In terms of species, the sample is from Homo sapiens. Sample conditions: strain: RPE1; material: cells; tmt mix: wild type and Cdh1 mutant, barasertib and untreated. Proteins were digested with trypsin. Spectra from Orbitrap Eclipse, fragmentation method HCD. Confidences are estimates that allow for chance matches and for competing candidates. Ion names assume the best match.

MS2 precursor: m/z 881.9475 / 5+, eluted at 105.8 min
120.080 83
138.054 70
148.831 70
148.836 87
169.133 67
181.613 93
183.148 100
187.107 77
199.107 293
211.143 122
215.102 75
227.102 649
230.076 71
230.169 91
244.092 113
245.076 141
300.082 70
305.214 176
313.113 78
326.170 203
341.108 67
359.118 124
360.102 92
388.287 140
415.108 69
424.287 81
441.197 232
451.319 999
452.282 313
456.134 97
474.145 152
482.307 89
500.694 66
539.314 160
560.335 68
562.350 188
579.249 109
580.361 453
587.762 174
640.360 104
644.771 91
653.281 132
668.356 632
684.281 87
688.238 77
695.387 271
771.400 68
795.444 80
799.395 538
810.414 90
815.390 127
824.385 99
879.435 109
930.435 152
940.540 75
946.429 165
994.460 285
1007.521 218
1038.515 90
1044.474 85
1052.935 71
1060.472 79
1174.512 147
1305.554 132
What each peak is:
ion	m/z
y1 +K[TMTpro]	451.319
y2 +E	580.361
y3 +D	695.387
y4 +D	810.414
b1 +[TMTpro]-F	452.282
b2 +S	539.314
b3 +E	668.356
b4 +M	799.395
b5 +M[Oxidation]	946.429
b6 +N	1060.472
b7 +N	1174.512
b8 +M	1305.554
y2-H2O	562.350
y5-H3PO4	879.435
y6-H3PO4	994.460
a1	424.287
a3	640.360
a4	771.400
int(LP-CO)	183.148
int(DV-CO)	187.107
int(PE-CO)	199.107
int(LP)	211.143
int(DV)	215.102
int(PE)	227.102
int(GGD)	230.076
int(QD)	244.092
int(DE)	245.076
int(DLP)	326.170
int(GGDE)	359.118
int(DED)	360.102
int(PEVD)	441.197
imm(F)	120.080
cleaved tag	305.214
Suggested sequence: [TMTpro]-FSEMM[Oxidation]NNMGGDEDVDLPEVDGADDDS[Phospho]QDS[Phospho]DDEK[TMTpro]
Confidence in the match: possible, 55%
Competing matches: [TMTpro]-FSEM[Oxidation]MNNMGGDEDVDLPEVDGADDDS[Phospho]QDS[Phospho]DDEK[TMTpro] (unlikely, 35%)
The fragments leave the site open.
Protein match: Prostaglandin E synthase 3 (PTGES3, Q15185); Species: Homo sapiens